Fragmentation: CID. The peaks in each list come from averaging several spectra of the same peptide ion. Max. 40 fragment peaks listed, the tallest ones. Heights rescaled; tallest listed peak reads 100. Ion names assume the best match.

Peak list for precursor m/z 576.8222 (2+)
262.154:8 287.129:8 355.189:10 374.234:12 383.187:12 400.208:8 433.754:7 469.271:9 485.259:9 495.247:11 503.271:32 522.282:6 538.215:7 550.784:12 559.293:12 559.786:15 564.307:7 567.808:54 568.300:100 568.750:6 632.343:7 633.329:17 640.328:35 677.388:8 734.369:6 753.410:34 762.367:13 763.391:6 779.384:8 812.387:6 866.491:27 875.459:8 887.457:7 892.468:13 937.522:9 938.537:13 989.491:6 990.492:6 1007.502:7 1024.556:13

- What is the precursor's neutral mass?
  It is 1151.630 Da, since (m/z − 1.00728) × 2 gives that value.

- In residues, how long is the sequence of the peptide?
  Residue count: 10.

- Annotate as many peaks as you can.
  374.234 is y3 | 503.271 is y4 | 640.328 is y5 | 753.410 is y6 | 866.491 is y7 | 433.754 is y7²⁺ | 937.522 is y8 | 469.271 is y8²⁺ | 1024.556 is y9 | 287.129 is b3 | 400.208 is b4 | 779.384 is b7 | 892.468 is b8 | 485.259 is y4-H2O | 383.187 is b4-NH3 | 632.343 is b6-H2O | 633.329 is b6-NH3 | 762.367 is b7-NH3 | 989.491 is b9-NH3 | 495.247 is b9-NH3²⁺ | 567.808 is parent-H2O²⁺ | 568.300 is parent-NH3²⁺ | 990.492 is b9-NH3+i

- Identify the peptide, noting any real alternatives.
  QSALLHELNK (prob. 0.99)